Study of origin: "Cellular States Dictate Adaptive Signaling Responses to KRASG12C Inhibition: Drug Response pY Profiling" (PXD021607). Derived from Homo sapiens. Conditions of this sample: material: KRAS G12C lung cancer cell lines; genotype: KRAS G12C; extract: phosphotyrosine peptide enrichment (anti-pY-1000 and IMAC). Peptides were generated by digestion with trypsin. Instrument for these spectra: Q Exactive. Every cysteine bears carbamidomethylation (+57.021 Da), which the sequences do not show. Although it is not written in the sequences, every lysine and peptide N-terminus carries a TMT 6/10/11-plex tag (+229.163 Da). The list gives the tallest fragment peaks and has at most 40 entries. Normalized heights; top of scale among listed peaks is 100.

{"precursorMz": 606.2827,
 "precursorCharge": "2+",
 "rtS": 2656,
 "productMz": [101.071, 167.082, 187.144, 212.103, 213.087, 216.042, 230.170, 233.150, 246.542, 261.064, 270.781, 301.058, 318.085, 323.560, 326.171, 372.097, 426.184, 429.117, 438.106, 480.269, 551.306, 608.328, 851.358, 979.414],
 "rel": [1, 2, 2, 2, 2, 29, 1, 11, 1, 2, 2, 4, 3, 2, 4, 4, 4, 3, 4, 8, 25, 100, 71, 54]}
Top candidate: SYAGY[Phospho]QTL, probability 99%
Chemical formula: C49[13C]4H80N10[15N]O19P
Calculated monoisotopic mass: 1210.5474 Da
Backbone bonds with an ion: 5 of 7
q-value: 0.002
Neutral mass: 1210.551 Da
Order taken from the database: S1-Y2, T7-L8
Explained peaks: y2 at 233.150, b2 at 480.269, b3 at 551.306, b4 at 608.328, b5 at 851.358, b6 at 979.414, int. GY[Phospho] at 301.058, int. Y[Phospho]Q at 372.097, int. GY[Phospho]Q at 429.117, Q immonium at 101.071, Y(ph) immonium at 216.042, whole tag at 230.170